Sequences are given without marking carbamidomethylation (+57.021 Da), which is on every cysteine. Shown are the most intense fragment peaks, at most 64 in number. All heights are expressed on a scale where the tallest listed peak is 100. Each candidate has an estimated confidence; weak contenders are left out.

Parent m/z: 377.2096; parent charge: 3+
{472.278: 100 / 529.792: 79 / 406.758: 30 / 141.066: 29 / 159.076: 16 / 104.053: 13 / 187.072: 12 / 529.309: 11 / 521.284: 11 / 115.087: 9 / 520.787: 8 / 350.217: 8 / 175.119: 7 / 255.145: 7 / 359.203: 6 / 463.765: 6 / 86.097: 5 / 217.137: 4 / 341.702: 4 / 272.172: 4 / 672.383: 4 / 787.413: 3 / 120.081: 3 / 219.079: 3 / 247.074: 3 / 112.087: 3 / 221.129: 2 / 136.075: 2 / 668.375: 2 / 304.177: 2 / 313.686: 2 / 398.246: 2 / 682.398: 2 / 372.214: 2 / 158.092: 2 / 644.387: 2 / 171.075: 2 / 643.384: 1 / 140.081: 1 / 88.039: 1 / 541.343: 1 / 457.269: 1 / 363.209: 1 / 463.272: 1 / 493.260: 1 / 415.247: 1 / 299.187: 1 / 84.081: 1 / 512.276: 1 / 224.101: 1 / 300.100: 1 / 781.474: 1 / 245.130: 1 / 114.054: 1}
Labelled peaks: y1 +R (175.119), y2 +P (272.172), y3 +S (359.203), y5 +GL (529.309), y6²⁺ +R(+14.02) (350.217), y7²⁺ +L (406.758), y8²⁺ +M (472.278), y9²⁺ +D (529.792), b2 +AD (187.072), y1-NH3 (158.092), y2-NH3 (255.145), y6-NH3 (682.398), y6-NH3²⁺ (341.702), y7-NH3²⁺ (398.246), y8-H2O²⁺ (463.272), y8-NH3²⁺ (463.765), y9-H2O²⁺ (520.787), y9-NH3²⁺ (521.284), b3-H2O (300.100), a2 (159.076), internal ML-CO (217.137), internal DM-CO (219.079), internal ML (245.130), internal DM (247.074), internal MLR(+14.02) (415.247), imm. L/I (86.097), imm. D (88.039), imm. M (104.053), imm. R-NH3 (112.087)
Interpretation: ADMLR(+14.02)GLSPR - 95%
PTMs: methylation on R5; Monoisotopic mass: 1128.6074 Da; Explained intensity: 82%; Taxon: Homo sapiens; Residues the ladder does not order: G6-L7

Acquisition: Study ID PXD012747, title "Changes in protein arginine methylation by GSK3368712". The biological material was derived from Homo sapiens. The digestion used trypsin. Fragmentation was done with HCD.